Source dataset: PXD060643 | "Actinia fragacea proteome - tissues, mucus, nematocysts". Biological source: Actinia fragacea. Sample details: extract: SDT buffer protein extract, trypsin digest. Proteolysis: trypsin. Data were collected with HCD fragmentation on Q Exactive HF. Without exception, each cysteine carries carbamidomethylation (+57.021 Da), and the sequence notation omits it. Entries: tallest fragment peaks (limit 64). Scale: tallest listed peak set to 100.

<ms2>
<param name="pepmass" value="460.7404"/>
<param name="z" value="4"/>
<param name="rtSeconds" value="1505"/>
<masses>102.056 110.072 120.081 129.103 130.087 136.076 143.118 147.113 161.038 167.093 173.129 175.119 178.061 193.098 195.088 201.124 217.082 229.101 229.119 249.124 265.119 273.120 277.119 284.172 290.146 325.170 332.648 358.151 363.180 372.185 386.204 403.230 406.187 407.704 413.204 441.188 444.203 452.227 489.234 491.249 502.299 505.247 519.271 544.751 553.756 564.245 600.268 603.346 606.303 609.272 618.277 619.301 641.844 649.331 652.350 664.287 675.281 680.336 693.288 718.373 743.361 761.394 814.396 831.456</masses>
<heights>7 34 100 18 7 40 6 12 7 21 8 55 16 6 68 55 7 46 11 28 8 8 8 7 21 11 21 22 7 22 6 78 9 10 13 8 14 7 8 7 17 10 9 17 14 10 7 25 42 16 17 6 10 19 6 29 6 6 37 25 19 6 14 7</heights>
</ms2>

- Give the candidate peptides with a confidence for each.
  {"GHYTVGKEHIDTVLDR": "99%"}

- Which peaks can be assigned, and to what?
  y1 = 175.119; y2 = 290.146; y3 = 403.230; y4 = 502.299; y5 = 603.346; y6 = 718.373; y7 = 831.456; y11++ = 641.844; b2 = 195.088; b3 = 358.151; b9++ = 505.247; b11++ = 619.301; b11+++ = 413.204; y2-NH3 = 273.120; y3-NH3 = 386.204; b4-H2O = 441.188; a2 = 167.093; internal-GKEH = 452.227; Imm-E = 102.056; Imm-H = 110.072; Imm-Y = 136.076

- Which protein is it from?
  Tubulin alpha chain (LOC116294080, A0A6P8HPB0, Actinia tenebrosa), residues 31 to 46.